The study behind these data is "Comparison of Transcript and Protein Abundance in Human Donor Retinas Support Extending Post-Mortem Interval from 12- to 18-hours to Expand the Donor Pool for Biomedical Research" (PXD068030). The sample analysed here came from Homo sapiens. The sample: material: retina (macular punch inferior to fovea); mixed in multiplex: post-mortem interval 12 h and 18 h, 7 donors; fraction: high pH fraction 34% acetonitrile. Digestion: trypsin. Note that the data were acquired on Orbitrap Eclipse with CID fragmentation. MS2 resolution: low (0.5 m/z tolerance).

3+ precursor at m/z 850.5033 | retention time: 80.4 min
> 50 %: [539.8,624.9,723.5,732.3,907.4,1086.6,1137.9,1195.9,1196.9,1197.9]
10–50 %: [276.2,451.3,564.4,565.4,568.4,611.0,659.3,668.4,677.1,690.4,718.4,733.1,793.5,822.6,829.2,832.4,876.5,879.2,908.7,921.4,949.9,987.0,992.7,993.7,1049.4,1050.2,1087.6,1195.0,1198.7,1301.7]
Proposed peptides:
1) (tmtpro)-K(tmtpro)IVEGISQPIWLVSDTR, 99%
Mods: a TMTpro tag on the N-terminus and a TMTpro tag on K1 | Molecular formula: C104[13C]14H195N25[15N]4O32 | Theoretical neutral mass: 2548.4874 Da | Intensity explained: 52% | Protein match: Phosphomevalonate kinase (PMVK, Q15126) | Protein positions: 94-110 | Organism: Homo sapiens | Residues the ladder does not order: I2-V3, P9-I10, V13-D15, T16-R17
Peak annotations: b8^2 at 732.3; y9 at 1086.6; b6^2 at 624.9; b8-H2O^2 at 723.5; b15^2 at 1137.9; y16^2 at 907.4; b4^2 at 539.8; b3 at 949.9; y11 at 1301.7; b7^2 at 668.4; y9 iso1 at 1087.6; b5^2 at 568.4; y7 at 876.5; b12^2 at 987.0; y6 at 690.4; a2 at 822.6; y2 at 276.2